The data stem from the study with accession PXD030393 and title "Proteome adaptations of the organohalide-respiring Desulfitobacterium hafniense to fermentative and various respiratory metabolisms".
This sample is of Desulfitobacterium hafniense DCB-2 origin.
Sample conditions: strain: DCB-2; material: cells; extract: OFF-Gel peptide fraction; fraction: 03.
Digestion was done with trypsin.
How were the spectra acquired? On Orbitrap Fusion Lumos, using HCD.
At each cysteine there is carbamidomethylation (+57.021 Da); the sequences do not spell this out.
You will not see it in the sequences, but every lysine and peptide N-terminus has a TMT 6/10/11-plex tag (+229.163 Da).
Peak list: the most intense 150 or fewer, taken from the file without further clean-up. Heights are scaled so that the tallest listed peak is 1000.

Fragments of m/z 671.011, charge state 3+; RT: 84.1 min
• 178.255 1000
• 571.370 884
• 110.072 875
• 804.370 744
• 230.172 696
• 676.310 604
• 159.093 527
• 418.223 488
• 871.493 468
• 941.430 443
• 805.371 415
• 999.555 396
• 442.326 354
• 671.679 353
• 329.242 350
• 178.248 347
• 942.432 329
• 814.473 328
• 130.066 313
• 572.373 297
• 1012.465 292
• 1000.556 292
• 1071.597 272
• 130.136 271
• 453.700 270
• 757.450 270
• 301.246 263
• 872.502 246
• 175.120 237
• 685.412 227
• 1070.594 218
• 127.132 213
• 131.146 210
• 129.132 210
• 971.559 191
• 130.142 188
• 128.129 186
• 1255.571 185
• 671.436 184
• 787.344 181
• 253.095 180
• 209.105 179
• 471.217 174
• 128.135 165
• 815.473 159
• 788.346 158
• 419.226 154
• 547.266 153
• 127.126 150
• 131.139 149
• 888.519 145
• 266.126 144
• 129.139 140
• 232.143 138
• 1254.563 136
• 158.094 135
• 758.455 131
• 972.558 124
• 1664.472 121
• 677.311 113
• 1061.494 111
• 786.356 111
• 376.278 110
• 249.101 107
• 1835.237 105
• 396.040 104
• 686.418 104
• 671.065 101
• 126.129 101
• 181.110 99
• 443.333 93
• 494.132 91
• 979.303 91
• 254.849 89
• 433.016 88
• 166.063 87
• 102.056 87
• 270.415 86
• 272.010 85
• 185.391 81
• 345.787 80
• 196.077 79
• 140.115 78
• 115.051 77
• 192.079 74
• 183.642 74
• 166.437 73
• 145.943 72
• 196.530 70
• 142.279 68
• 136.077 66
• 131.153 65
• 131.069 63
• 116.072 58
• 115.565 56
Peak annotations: 175.120 is y_1; 232.143 is y_2; 418.223 is y_3; 547.266 is y_4; 676.310 is y_5; 804.370 is y_6; 941.430 is y_7; 471.217 is y_7++; 1012.465 is y_8; 1254.563 is y_11; 329.242 is b_1; 442.326 is b_2; 571.370 is b_3; 757.450 is b_4; 814.473 is b_5; 871.493 is b_6; 999.555 is b_7; 1070.594 is b_8; 158.094 is y_1-NH3; 786.356 is y_6-H2O; 787.344 is y_6-NH3; 301.246 is a_1; 971.559 is a_7; 115.051 is internal GG; 181.110 is internal AH-CO; 209.105 is internal AH; 266.126 is internal HQ; 102.056 is imm(E); 110.072 is imm(H); 159.093 is imm(W); 230.172 is tag ion; 126.129 is reporter ion; 127.126 is reporter ion; 127.132 is reporter ion; 128.129 is reporter ion; 128.135 is reporter ion; 129.132 is reporter ion; 129.139 is reporter ion; 130.136 is reporter ion; 130.142 is reporter ion; 131.139 is reporter ion; 131.146 is reporter ion; 419.226 is y_3 isotope; 443.333 is b_2 isotope; 572.373 is b_3 isotope; 677.311 is y_5 isotope; 758.455 is b_4 isotope; 788.346 is y_6-NH3 isotope; 805.371 is y_6 isotope; 815.473 is b_5 isotope; 872.502 is b_6 isotope; 942.432 is y_7 isotope; 972.558 is a_7 isotope; 1000.556 is b_7 isotope; 1071.597 is b_8 isotope; 1255.571 is y_11 isotope
Likeliest peptide: VLEWGGQAHQEEWGR 99%
Modifications: only the fixed ones | Share of listed intensity explained: 73% | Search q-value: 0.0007 | From protein: Shikimate dehydrogenase (NADP(+)) (aroE, B8FQ94) | Residues: 184-198